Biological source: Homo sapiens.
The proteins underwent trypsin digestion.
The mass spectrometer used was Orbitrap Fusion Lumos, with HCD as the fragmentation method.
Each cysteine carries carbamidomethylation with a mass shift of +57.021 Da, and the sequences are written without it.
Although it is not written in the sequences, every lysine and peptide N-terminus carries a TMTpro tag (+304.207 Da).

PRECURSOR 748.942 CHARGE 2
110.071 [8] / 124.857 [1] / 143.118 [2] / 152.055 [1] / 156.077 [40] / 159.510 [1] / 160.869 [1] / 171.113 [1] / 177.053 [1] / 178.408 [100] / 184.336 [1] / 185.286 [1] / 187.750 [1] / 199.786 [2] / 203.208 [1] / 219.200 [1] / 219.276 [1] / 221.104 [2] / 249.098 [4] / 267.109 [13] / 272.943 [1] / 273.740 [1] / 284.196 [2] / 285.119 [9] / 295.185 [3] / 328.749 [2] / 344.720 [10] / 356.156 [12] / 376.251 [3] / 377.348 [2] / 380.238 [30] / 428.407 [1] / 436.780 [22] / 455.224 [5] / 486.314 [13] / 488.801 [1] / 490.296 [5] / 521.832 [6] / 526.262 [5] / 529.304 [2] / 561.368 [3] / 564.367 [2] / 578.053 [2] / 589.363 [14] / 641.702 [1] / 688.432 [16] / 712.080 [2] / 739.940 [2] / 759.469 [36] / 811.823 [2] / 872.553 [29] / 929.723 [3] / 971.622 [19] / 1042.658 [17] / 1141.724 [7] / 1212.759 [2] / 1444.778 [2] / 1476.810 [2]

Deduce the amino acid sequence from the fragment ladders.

In neutral form, the 2+ precursor at m/z 748.942 has a mass of 1495.869 Da.

y ladder from the C-terminus, baseline water + proton = 19.018:
y1 156.077: +137.059 = H
y2 285.119: +129.042 = E
y3 356.156: +71.037 = A
y4 455.224: +99.068 = V
y5 526.262: +71.038 = A
Last y -> MH+ (whole peptide): 970.61 = a stretch of undetermined residues

The b ladder begins at 1.007 (a proton) and is read from the N-terminus:
b1 376.251: +375.244 = A with the terminal +304.21
b2 490.296: +114.045 = N
b3 589.363: +99.067 = V
b4 688.432: +99.069 = V
b5 759.469: +71.037 = A
b6 872.553: +113.084 = L/I
b7 971.622: +99.069 = V
b8 1042.658: +71.036 = A
b9 1141.724: +99.066 = V
b10 1212.759: +71.035 = A
Going from the last b ion to the whole peptide (MH+ minus water): 266.11 = a gap (could be E + H, in either order)

It matches ANVVALVAVAEH, which is 1495.868 Da by calculation. Note that the steps do not separate L from I.

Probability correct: 99%
Assignments: 156.077 -> y1; 285.119 -> y2; 356.156 -> y3; 455.224 -> y4; 526.262 -> y5; 376.251 -> b1; 490.296 -> b2; 589.363 -> b3; 688.432 -> b4; 759.469 -> b5; 872.553 -> b6; 971.622 -> b7; 1042.658 -> b8; 1141.724 -> b9; 1212.759 -> b10; 267.109 -> y2-18; 561.368 -> a3; 739.940 -> parent-18^2; 143.118 -> int(VA-28); 171.113 -> int(VA); 284.196 -> int(VAL); 110.071 -> H immonium